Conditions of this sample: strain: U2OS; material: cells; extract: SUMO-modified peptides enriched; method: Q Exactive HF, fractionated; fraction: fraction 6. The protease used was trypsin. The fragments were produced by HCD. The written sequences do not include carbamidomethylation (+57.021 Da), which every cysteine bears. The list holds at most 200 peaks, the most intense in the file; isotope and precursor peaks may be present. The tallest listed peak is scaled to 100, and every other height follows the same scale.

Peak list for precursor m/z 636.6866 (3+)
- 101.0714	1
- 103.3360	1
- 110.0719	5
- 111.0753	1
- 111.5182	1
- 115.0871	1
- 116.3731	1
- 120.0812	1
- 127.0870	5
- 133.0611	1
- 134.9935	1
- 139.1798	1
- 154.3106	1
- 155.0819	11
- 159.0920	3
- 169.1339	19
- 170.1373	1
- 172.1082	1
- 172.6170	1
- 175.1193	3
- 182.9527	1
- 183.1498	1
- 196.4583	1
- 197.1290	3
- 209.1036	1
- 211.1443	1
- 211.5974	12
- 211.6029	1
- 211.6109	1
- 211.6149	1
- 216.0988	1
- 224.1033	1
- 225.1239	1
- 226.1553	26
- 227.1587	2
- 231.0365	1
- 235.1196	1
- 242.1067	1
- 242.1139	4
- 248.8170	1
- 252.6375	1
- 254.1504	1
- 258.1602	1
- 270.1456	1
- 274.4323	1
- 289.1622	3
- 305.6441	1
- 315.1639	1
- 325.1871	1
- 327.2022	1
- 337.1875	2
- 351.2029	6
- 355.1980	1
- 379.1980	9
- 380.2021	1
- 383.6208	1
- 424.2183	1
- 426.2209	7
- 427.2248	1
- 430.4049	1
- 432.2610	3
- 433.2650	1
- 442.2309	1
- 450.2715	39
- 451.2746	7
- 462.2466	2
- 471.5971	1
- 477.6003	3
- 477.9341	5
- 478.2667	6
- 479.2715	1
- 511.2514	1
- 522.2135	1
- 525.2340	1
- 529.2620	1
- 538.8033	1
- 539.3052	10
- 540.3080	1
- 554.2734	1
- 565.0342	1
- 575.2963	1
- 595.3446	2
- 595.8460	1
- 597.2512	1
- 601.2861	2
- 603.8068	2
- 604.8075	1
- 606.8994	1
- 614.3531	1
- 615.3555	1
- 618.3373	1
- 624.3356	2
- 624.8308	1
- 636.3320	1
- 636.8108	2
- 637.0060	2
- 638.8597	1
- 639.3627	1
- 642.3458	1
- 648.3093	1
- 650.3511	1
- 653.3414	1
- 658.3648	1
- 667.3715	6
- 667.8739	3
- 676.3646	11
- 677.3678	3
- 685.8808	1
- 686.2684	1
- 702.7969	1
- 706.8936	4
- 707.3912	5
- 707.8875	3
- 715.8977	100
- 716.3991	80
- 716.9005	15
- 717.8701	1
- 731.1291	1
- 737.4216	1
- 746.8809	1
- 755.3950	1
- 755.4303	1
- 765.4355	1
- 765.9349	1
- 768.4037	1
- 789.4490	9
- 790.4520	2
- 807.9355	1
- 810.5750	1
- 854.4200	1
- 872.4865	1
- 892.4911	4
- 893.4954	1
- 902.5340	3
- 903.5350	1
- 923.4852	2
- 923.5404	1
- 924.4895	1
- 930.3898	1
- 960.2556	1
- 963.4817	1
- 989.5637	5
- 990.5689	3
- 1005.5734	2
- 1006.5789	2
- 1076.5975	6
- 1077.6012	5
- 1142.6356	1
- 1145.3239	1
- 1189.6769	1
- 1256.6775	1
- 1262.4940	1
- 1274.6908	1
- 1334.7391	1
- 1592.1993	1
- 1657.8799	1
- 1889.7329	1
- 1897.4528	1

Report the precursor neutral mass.
By the relation M = (m/z − 1.00728) × 3, M is 1907.038 Da.

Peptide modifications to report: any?
Yes. To be listed: cyclisation to pyroglutamate on the N-terminus.

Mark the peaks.
101.07 [immonium Q], 110.07 [immonium H], 111.08 [immonium H isotope], 127.09 [int(GP-CO)], 155.08 [int(GP)], 175.12 [y1], 197.13 [a2], 224.10 [int(PGS-H2O)], 225.12 [b2], 242.11 [int(PGS)], 254.15 [a3], 289.16 [y2], 351.20 [a4], 355.20 [int(PGSL)], 379.20 [b4], 380.20 [b4 isotope], 426.22 [y3], 427.22 [y3 isotope], 442.23 [int(PGSLS)], 450.27 [a5], 451.27 [a5 isotope], 478.27 [b5], 479.27 [b5 isotope], 529.26 [int(PGSLSS)], 538.80 [y9 2+], 539.31 [y4], 540.31 [y4 isotope], 595.34 [y10 2+], 595.85 [y10 2+ isotope], 638.86 [y11 2+], 639.36 [y11 2+ isotope], 658.36 [y12-H2O 2+], 667.37 [y12 2+], 667.87 [y12 2+ isotope], 676.36 [y5], 677.37 [y5 isotope], 706.89 [y13-H2O 2+], 707.39 [y13-NH3 2+], 707.89 [y13-NH3 2+ isotope], 715.90 [y13 2+], 716.40 [y13 2+ isotope], 716.90 [y13 2+ 2nd isotope], 765.44 [y14 2+], 765.93 [y14 2+ isotope], 789.45 [y6], 790.45 [y6 isotope], 902.53 [y7], 903.54 [y7 isotope], 989.56 [y8], 990.57 [y8 isotope], 1076.60 [y9], 1077.60 [y9 isotope], 1189.68 [y10]

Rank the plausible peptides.
(-17.03)-QIGPVPGSLSSLLHLHNR (very high, 99%)

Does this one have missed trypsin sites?
Missed cleavages: none.

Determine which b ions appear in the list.
b2, b4 and b5.

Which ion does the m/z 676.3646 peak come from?
That peak, m/z 676.3646, is y5: the last 5 residues (HLHNR), charge 1+.